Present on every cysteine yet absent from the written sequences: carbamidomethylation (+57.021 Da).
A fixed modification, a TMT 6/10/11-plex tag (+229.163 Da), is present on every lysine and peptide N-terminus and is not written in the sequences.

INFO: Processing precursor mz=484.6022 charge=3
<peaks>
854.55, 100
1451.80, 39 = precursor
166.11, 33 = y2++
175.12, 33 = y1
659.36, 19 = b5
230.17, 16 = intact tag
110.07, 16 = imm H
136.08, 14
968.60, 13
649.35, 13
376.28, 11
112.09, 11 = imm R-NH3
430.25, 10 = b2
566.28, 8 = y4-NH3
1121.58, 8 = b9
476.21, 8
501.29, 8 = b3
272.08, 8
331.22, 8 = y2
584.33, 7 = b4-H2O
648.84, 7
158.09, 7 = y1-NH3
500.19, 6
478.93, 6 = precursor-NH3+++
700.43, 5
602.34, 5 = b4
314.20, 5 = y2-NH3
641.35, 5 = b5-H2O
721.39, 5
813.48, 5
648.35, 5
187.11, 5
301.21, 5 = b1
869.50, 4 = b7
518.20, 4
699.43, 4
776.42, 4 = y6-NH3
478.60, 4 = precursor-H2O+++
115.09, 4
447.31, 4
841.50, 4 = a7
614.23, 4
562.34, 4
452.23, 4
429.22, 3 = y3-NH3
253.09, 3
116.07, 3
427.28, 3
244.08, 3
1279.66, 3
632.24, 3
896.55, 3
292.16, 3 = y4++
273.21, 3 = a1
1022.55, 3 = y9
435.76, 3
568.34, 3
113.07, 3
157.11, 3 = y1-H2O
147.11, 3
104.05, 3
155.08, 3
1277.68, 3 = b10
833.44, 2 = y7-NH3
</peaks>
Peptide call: AEATGPLHDRR (99%)
PTMs: only the fixed ones
Elemental formula: C58[13C]4H103N20[15N]O19
Calculated mass: 1450.7844 Da
Precursor error: +0.3 ppm
Explained intensity: 51%
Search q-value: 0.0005
Protein: Poly(3-hydroxyalkanoate) polymerase subunit PhaC (phaC, P23608)
Protein positions: 91-101
Species: Cupriavidus necator
Precursor neutral mass: 1450.785 Da

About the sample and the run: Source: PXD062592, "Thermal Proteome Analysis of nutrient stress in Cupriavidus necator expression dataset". The biological source of the sample is Cupriavidus necator H16. Recorded for this sample: strain: H16; material: cells. Enzyme: trypsin. The data come from Q Exactive. Processing: isotope clusters collapsed and converted to charge 1; other peaks left as measured.